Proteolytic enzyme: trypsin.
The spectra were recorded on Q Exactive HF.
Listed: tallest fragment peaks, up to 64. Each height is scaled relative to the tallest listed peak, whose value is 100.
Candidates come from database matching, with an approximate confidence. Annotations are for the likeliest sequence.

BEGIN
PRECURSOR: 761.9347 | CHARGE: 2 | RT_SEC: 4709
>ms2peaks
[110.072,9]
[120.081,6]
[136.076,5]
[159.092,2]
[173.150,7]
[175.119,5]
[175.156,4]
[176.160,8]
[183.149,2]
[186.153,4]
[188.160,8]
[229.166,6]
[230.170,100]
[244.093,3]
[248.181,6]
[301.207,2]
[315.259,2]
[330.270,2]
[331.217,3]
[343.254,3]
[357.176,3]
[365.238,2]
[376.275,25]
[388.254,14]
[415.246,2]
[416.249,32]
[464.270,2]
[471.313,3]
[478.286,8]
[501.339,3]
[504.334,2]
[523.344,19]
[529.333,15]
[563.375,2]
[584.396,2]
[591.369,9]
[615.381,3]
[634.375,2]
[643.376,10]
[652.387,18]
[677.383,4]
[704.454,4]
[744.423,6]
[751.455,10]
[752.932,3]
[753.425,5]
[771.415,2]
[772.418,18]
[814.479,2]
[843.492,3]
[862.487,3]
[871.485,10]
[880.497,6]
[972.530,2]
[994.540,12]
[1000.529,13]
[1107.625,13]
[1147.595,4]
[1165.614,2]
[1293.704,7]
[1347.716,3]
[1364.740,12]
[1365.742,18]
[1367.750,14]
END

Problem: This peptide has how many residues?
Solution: A total of 8 residues.

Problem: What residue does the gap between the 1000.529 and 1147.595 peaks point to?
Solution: Observed difference: 147.066. Matching residue: phenylalanine (F). Residue mass: 147.068.

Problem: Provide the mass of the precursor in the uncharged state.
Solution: Mass (neutral) 1521.855 Da, computed as (m/z − 1.00728) × 2.

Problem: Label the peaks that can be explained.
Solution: y1 (376.275) | y2 (523.344) | y3 (652.387) | y4 (751.455) | y5 (880.497) | y6 (994.540) | y7 (1107.625) | b1 (416.249) | b2 (529.333) | b3 (643.376) | b4 (772.418) | b5 (871.485) | b6 (1000.529) | b7 (1147.595) | y3-H2O (634.375) | y5-H2O (862.487) | a1 (388.254) | a2 (501.339) | a3 (615.381) | a4 (744.423) | a5 (843.492) | a6 (972.530) | precursor-H2O++ (752.932) | precursor-NH3++ (753.425) | internal-NE (244.093) | internal-LNE (357.176) | F immonium (120.081) | W immonium (159.092) | tag ion (230.170)

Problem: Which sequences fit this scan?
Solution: (tmt)-WLNEVEFK(tmt) (secure)

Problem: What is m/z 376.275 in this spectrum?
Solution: That's y1 at m/z 376.275, in other words the last residue (K), charge 1+.

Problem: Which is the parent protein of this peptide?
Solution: Dystrophin (DMD, A0A9L0RJK9), residues 1423 to 1430.